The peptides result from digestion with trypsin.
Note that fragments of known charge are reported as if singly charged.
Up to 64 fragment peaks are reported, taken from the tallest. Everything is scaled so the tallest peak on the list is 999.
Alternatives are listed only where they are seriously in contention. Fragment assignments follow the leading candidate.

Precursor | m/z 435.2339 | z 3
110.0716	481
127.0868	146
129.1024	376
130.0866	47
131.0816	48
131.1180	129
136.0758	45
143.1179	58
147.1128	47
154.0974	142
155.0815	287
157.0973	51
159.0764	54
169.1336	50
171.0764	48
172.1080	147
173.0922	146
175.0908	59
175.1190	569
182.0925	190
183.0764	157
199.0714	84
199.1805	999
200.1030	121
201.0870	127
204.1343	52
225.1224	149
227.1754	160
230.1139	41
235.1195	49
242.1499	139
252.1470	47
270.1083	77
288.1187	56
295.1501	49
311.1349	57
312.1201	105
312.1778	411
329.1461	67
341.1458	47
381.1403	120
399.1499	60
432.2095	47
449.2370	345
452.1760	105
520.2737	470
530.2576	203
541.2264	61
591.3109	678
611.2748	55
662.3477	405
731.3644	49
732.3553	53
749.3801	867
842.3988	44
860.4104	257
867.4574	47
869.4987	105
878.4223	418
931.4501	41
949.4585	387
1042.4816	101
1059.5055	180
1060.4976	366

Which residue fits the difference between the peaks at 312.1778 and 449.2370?
Observed 137.0592, residue mass 137.0589, matched to histidine (H).

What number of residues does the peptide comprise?
12 amino acid residues.

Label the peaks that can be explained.
175.12 → y1 +R
312.18 → y2 +H
449.24 → y3 +H
225.12 → y3^2
520.27 → y4 +A
591.31 → y5 +A
662.35 → y6 +A
749.38 → y7 +S
878.42 → y8 +E
949.46 → y9 +A
227.18 → b2 +LL
295.15 → y2-17
432.21 → y3-17
731.36 → y7-18
732.36 → y7-17
860.41 → y8-18
931.45 → y9-18
1059.51 → y10-18
1060.50 → y10-17
530.26 → y10-18^2
199.18 → a2
131.08 → int SA-28
159.08 → int SA
172.11 → int QA-28
173.09 → int AE-28
183.08 → int AE-18
200.10 → int QA
201.09 → int AE
230.11 → int SAA
242.15 → int LQ
270.11 → int AES-18
288.12 → int AES
311.13 → int QAE-18
329.15 → int QAE
110.07 → Imm-H

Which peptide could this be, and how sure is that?
  LLQAESAAAHHR: near certain, 99%

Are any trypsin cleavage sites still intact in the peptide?
It has none.

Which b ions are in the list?
b2.

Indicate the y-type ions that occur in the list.
y1, y2, y3, y4, y5, y6, y7, y8 and y9.